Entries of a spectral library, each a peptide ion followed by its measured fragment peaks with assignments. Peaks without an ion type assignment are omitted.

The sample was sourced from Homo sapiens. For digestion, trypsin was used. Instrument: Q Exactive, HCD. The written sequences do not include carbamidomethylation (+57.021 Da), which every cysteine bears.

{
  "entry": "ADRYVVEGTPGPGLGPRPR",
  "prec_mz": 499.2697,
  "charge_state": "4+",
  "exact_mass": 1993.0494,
  "MZ": [102.0552, 136.0755, 155.0812, 175.1189, 272.1714, 335.1976, 343.1722, 416.7411, 425.2557, 453.7663, 493.7798, 502.2923, 506.2346, 565.3198, 572.3222, 577.3092, 581.3269, 582.3453, 605.3028, 636.8425, 645.8474, 676.3762, 704.3706, 833.4121, 889.4996, 890.4326, 963.4866, 991.4831],
  "y": [8, 6, 6, 7, 5, 19, 4, 4, 26, 35, 6, 100, 5, 6, 11, 8, 11, 4, 23, 11, 7, 7, 17, 12, 4, 13, 5, 4],
  "label": ["immonium E", "immonium Y", "int PG", "y1+", "y2+", "y10+++", "b3+", "y8-NH3++", "y8++", "y9++", "y10-NH3++", "y10++", "b4+", "y5-NH3+", "y12-H2O++", "a5+", "y12++", "y5+", "b5+", "y13-H2O++", "y13++", "a6+", "b6+", "b7+", "y9-NH3+", "b8+", "a9+", "b9+"]
}
ID confidence: very high, 99%

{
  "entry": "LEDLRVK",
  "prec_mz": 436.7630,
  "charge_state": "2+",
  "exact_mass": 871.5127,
  "MZ": [102.0544, 129.1020, 130.0860, 147.1124, 215.1387, 243.1335, 514.2609, 515.3651, 630.3917, 741.4225, 759.4335],
  "y": [11, 33, 15, 23, 39, 11, 19, 55, 71, 13, 100],
  "label": ["immonium E", "y1-H2O+", "y1-NH3+", "y1+", "a2+", "b2+", "int EDLR", "y4+", "y5+", "y6-H2O+", "y6+"]
}
ID confidence: high, 95%

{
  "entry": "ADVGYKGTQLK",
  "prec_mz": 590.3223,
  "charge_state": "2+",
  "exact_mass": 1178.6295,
  "MZ": [101.0712, 129.1021, 130.0860, 136.0754, 147.1125, 187.0709, 260.1964, 343.1610, 447.7550, 451.7200, 460.7259, 497.2887, 517.2722, 546.3237, 554.8029, 581.3162, 674.4176, 691.3380, 837.4824, 892.4496, 894.5013, 902.4352, 920.4448, 993.5719, 1005.5339, 1033.5278],
  "y": [16, 88, 59, 17, 100, 12, 39, 9, 22, 16, 13, 44, 14, 29, 12, 26, 21, 50, 10, 35, 42, 45, 98, 10, 49, 49],
  "label": ["immonium Q", "y1-H2O+", "y1-NH3+", "immonium Y", "y1+", "b2+", "y2+", "b4+", "y8++", "b9-H2O++", "b9++", "y9++", "b10++", "y5+", "y10++", "p-H2O++", "y6+", "b7+", "y7+", "a9+", "y8+", "b9-H2O+", "b9+", "y9+", "a10+", "b10+"]
}
ID confidence: high, 95%

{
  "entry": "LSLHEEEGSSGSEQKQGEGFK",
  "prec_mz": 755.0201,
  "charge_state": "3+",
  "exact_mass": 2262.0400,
  "MZ": [110.0713, 120.0806, 129.1019, 130.0860, 147.1124, 251.1494, 351.2017, 423.2702, 451.2652, 537.2654, 580.3075, 647.3146, 648.2953, 650.6185, 665.3232, 688.3135, 709.3484, 713.3301, 717.3226, 749.0142, 777.8513, 793.4185, 842.3724, 906.8951, 921.4753, 975.4244, 982.4377, 1194.5718],
  "y": [73, 32, 91, 42, 79, 23, 48, 29, 40, 56, 29, 25, 28, 100, 47, 31, 30, 29, 31, 34, 26, 55, 48, 82, 32, 65, 25, 23],
  "label": ["immonium H", "immonium F", "y1-H2O+", "y1-NH3+", "y1+", "int LH", "y3+", "a4+", "b4+", "y5+", "b5+", "y6-H2O+", "y6-NH3+", "y18+++", "y6+", "y19+++", "b6+", "y14++", "y20+++", "p-H2O+++", "y15++", "y7+", "y16++", "y17++", "y8+", "y18++", "b9+", "y11+"]
}
ID confidence: very high, 99%

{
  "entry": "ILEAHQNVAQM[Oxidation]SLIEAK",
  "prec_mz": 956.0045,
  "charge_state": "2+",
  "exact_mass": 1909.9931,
  "MZ": [110.0714, 129.1021, 130.0861, 147.1126, 199.1804, 209.1031, 218.1497, 227.1752, 243.1338, 266.1245, 329.1815, 347.1921, 356.2175, 460.2761, 536.3183, 564.3131, 626.3100, 660.3920, 660.8205, 669.8252, 692.3712, 710.8800, 742.8779, 778.3987, 806.4135, 905.4824, 924.0044, 942.5242, 947.4919, 976.5188, 1006.5223, 1104.5782, 1155.6357, 1219.6343, 1283.6938, 1347.6925, 1451.7303],
  "y": [34, 42, 18, 38, 33, 16, 86, 38, 15, 15, 58, 64, 27, 52, 52, 53, 22, 26, 32, 17, 54, 27, 34, 23, 39, 71, 100, 31, 21, 45, 39, 36, 29, 32, 25, 27, 14],
  "label": ["immonium H", "y1-H2O+", "y1-NH3+", "y1+", "a2+", "int AH", "y2+", "b2+", "int LE", "int HQ", "y3-H2O+", "y3+", "b3+", "y4+", "a5+", "b5+", "b11++", "y6+", "b12-H2O++", "b12++", "b6+", "y13-CH4SO++", "y13++", "y14++", "b7+", "b8+", "p-CH4SO++", "y9-CH4SO+", "p-NH3++", "b9+", "y9+", "b10+", "y11-CH4SO+", "y11+", "y12-CH4SO+", "y12+", "b13+"]
}
ID confidence: very high, 99%